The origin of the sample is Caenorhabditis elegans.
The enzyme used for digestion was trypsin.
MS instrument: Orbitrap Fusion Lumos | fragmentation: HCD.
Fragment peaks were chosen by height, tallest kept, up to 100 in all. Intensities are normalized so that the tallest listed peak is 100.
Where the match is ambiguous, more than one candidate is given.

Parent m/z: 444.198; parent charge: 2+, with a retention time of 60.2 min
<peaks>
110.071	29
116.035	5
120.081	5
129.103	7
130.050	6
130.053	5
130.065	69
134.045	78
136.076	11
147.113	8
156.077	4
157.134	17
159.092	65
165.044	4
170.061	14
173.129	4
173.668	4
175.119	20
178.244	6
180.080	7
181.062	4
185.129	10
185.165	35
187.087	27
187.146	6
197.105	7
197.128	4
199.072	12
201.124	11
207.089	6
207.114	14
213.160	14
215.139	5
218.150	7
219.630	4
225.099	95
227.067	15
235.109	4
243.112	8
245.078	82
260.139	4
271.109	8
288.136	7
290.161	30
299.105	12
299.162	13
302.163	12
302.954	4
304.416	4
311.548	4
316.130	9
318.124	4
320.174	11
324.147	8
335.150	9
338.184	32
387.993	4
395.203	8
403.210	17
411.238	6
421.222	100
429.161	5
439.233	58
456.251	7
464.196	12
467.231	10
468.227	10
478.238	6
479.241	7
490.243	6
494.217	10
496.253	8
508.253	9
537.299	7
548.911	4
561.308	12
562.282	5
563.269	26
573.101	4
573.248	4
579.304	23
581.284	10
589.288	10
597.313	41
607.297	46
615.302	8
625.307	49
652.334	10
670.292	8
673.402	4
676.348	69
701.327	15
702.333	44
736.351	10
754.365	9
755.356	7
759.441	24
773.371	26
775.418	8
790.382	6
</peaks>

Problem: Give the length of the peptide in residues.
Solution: It contains 7 residues.

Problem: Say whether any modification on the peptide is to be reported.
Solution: No modifications to list.

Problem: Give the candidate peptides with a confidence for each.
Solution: HSLTWED
Conf.: 0.85
Close rivals: another sequence or form, 0.15

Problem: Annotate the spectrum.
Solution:
110.071 → H immonium
116.035 → y1-H2O
134.045 → y1
159.092 → W immonium
173.129 → internal-SL-CO
187.146 → internal-LT-CO
197.105 → a2
197.128 → internal-LT-H2O
201.124 → internal-SL
207.089 → b2-H2O
215.139 → internal-LT
225.099 → b2
245.078 → y2-H2O
260.139 → internal-TW-CO
288.136 → internal-TW
316.130 → internal-WE
320.174 → b3-H2O
338.184 → b3
411.238 → a4
421.222 → b4-H2O
439.233 → b4
597.313 → a5
607.297 → b5-H2O
625.307 → b5
736.351 → b6-H2O
754.365 → b6

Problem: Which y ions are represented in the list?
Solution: y1.

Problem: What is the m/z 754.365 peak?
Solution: The ion b6 accounts for m/z 754.365: the first 6 residues (HSLTWE), charge 1+.